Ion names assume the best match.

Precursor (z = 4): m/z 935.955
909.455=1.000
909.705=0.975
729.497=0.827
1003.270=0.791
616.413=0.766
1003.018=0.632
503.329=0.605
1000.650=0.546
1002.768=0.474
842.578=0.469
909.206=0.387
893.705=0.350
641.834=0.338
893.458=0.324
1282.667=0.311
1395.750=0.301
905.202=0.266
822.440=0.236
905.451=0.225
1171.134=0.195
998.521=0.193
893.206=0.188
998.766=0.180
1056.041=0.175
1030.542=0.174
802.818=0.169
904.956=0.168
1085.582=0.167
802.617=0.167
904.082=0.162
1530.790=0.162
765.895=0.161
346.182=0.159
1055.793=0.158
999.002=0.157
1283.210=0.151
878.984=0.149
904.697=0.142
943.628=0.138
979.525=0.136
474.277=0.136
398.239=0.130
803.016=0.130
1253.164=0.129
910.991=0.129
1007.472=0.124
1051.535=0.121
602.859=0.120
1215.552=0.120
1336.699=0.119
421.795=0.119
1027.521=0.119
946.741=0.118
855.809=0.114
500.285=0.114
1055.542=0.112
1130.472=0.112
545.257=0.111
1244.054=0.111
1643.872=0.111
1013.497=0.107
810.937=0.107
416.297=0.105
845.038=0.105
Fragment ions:
416.297 y3
421.795 y7^2
503.329 y4
602.859 y11^2
616.413 y5
729.497 y6
810.937 y17^2
842.578 y7
910.991 y19^2
943.628 y8
979.525 y20^2
1000.650 y9
Possible identities:
* KESESC[Carbamidomethyl]DC[Carbamidomethyl]LQGFQLTHSLGGGTGSGM[Oxidation]GTLLISKIR - probable, 90%
Bonds covered: 11 of 34
Measured neutral mass: 3739.791 Da
Order taken from the database: K1-T15, S17-L18, G19-S24, G25-M26, K33-R35

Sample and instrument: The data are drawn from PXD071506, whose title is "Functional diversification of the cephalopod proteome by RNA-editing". Organisms in this study: Homo sapiens and Doryteuthis pealeii. Proteins were cut into peptides with trypsin. Data were collected with HCD fragmentation on Orbitrap Exploris 480.